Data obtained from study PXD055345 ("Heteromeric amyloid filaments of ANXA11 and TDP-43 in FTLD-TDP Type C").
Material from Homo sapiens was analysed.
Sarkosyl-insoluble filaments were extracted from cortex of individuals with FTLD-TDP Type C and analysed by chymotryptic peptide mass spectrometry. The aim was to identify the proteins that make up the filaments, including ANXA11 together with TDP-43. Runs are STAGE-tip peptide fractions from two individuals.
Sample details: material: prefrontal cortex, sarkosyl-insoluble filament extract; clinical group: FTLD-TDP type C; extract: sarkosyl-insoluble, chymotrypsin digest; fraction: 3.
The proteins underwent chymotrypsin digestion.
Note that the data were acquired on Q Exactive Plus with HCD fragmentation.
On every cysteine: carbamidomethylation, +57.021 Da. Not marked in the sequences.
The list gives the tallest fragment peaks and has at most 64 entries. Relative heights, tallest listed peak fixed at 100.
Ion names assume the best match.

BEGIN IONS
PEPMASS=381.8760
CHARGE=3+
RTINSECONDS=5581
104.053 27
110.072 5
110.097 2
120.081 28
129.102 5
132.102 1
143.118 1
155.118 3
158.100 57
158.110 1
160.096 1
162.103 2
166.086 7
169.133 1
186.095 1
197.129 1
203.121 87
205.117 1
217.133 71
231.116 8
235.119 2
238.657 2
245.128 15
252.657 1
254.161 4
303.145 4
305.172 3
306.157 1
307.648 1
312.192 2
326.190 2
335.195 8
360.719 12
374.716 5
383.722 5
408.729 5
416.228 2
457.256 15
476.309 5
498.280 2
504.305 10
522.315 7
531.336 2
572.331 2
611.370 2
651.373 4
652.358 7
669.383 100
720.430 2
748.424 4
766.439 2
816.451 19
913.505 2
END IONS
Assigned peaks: y1 +F = 166.09; y2 +H = 303.15; y3 +L = 416.23; y4 +R = 572.33; y5 +P = 669.38; y5^2+ = 335.20; y6 +F = 816.45; y6^2+ = 408.73; y7 +P = 913.51; y7^2+ = 457.26; y7^3+ = 305.17; b2 +MV = 231.12; y5-NH3 = 652.36; y8-NH3^2+ = 498.28; a2 = 203.12; int. VP-CO = 169.13; int. VP = 197.13; int. PF-CO = 217.13; int. PF = 245.13; int. PR = 254.16; int. PRLH = 504.31; int. PFPRL = 611.37; int. PFPRLH = 748.42; imm(M) = 104.05; imm(H) = 110.07; imm(F) = 120.08
Top hit: MVPFPRLHF - confident, 99%
Modified residues: none; Calculated mass: 1142.6059 Da; Error: +0.2 ppm; Bonds covered: 7 of 8; Measured neutral mass: 1142.606 Da; Order not shown by the fragments: M1-V2